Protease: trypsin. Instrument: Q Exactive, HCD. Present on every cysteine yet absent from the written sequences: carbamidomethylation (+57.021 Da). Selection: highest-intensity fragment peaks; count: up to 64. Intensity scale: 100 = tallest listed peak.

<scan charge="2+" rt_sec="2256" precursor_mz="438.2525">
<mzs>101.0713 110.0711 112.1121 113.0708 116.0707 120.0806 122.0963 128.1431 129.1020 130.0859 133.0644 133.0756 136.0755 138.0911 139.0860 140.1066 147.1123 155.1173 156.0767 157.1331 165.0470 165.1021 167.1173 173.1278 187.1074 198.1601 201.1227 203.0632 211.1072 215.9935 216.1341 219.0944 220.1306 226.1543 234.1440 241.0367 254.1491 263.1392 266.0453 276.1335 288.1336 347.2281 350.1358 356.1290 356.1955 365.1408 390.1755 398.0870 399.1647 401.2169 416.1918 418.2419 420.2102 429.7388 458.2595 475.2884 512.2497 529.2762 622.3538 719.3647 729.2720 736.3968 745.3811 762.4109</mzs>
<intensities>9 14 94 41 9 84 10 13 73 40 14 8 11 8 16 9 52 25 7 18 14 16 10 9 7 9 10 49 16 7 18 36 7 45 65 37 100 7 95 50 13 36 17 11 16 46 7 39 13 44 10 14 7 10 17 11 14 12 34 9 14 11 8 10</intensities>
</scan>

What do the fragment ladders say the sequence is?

Precursor: m/z 438.2525; charge: 2+; neutral mass: 874.490 Da.

y series from the C-terminal end, starting value H2O + H+ (19.018):
y1 147.1123: +128.0945 = K
y2 234.1440: +87.0317 = S
y3 347.2281: +113.0841 = L/I
y4 475.2884: +128.0603 = Q
y5 622.3538: +147.0654 = F
y6 736.3968: +114.0430 = N
The gap from the last y ion to the whole peptide (MH+) is 139.10, which corresponds to L/I with the terminal +26.02

The b ladder begins at 1.007 (a proton) and is read from the N-terminus:
b1 140.1066: +139.0993 = L/I with the terminal +26.02
b2 254.1491: +114.0425 = N
b3 401.2169: +147.0678 = F
b4 529.2762: +128.0593 = Q
From: last b ion; to: whole peptide (MH+ - H2O); difference: 328.21 = a gap, not read here

With a calculated mass of 874.491 Da, [Delta:H(2)C(2)]-INFQLSK is the matched peptide. The ladders do not distinguish L from I.

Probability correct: 85%
Interpreted peaks: y1 (147.1123); y2 (234.1440); y3 (347.2281); y4 (475.2884); y5 (622.3538); y6 (736.3968); b1 (140.1066); b2 (254.1491); b3 (401.2169); b4 (529.2762); y1-H2O (129.1020); y1-NH3 (130.0859); y2-H2O (216.1341); y4-NH3 (458.2595); y6-NH3 (719.3647); b4-NH3 (512.2497); a1 (112.1121); a2 (226.1543); precursor-NH3 2+ (429.7388); internal LS-CO (173.1278); internal LS (201.1227); internal FQ (276.1335); internal NFQ (390.1755); imm. Q (101.0713); imm. F (120.0806)